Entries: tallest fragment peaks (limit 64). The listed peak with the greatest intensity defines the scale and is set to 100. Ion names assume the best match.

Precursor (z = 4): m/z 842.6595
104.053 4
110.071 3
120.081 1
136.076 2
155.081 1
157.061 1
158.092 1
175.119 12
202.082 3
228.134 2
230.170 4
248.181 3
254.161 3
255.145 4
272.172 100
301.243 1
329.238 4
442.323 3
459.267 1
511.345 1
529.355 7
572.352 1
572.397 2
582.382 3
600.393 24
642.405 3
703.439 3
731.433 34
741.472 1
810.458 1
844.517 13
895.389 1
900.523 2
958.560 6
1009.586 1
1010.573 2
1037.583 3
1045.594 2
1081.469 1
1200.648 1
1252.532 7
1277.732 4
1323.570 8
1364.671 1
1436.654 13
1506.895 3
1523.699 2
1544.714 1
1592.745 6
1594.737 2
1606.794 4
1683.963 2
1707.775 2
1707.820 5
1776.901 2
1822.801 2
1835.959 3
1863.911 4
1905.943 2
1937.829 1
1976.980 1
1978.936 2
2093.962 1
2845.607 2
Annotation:
104.053	imm. M
136.076	imm. Y
158.092	y(1)-NH3
175.119	y(1)
202.082	int NS
228.134	int IN
230.170	cleaved tag
254.161	y(2)-H2O
255.145	y(2)-NH3
272.172	y(2)
301.243	a(1)
329.238	b(1)
442.323	b(2)
511.345	b(3)-H2O
529.355	b(3)
572.397	a(4)
582.382	b(4)-H2O
600.393	b(4)
703.439	a(5)
731.433	b(5)
844.517	b(6)
958.560	b(7)
1045.594	b(8)
1523.699	y(14)
1544.714	b(13)-NH3
1594.737	y(15)
1707.820	y(16)
1863.911	y(18)
1978.936	y(19)
2093.962	y(20)
Putative peptide: [TMT6plex]-VLSAMINSNDDN[Deamidated]GVLAGNWSGTYTGGRDPR - 95%
Elemental formula: C139[13C]4H224N41[15N]O50S; Monoisotopic mass: 3366.6102 Da; Error: -0.4 ppm; Bond coverage: 16 of 29; Protein: Protein-glutamine gamma-glutamyltransferase E (TGM3, Q08188); Position in protein: 219-248; Precursor neutral mass: 3366.609 Da; Order not fixed by the main ion series: N9-D10, G13-V14, G17-D28

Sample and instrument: The biological material was derived from Homo sapiens. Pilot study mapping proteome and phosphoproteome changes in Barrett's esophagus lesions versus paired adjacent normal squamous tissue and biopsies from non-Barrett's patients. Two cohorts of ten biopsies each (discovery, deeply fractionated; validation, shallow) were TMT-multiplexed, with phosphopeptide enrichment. Digestion was done with trypsin. MS used: Q Exactive HF-X. Multiply charged fragments may be listed at their singly charged m/z, since the data were charge-deconvoluted.